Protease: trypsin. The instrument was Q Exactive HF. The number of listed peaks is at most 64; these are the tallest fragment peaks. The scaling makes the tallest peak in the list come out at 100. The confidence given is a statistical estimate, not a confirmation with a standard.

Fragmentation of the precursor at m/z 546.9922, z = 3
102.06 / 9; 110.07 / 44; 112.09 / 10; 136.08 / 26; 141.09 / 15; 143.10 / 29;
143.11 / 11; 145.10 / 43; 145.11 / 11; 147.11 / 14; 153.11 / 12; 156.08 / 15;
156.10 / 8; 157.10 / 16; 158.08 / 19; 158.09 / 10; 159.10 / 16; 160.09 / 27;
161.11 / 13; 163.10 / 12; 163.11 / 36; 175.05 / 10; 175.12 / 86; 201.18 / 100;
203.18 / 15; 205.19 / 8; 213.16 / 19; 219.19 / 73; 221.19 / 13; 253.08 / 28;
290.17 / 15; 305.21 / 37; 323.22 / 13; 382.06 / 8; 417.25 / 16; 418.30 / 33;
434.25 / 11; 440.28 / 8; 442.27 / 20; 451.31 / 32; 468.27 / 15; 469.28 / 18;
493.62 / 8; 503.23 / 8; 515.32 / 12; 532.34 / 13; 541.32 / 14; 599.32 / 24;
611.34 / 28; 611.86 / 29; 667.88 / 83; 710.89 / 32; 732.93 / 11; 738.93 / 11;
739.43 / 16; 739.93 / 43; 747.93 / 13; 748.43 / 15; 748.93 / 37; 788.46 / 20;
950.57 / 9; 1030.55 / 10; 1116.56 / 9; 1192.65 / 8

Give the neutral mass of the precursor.
Neutral mass = 3 × (m/z − 1.00728) = 1637.955 Da.

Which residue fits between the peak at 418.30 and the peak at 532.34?
The gap equals 114.04 and corresponds to asparagine (N), which has a residue mass of 114.04.

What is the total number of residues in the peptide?
Peptide length = 8 residues.

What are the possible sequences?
{"[iTRAQ8plex]-INK[iTRAQ8plex]EELER": "85%", "none of these": "15%"}

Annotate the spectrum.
[(102.06, "imm. E"), (112.09, "imm. R-NH3"), (158.09, "y(1)-NH3"), (175.12, "y(1)"), (417.25, "y(3)"), (418.30, "b(1)"), (515.32, "b(2)-NH3"), (532.34, "b(2)"), (541.32, "precursor-NH3³⁺"), (611.34, "y(7)²⁺"), (611.86, "b(5)²⁺"), (732.93, "b(7)²⁺")]

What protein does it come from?
Uncharacterized protein (C7M84_009672, A0A3R7PNA7), residues 500 to 507.

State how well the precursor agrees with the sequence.
The expected m/z is 546.9927, making the error -0.9 ppm.

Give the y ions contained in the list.
y1, y3 and y7.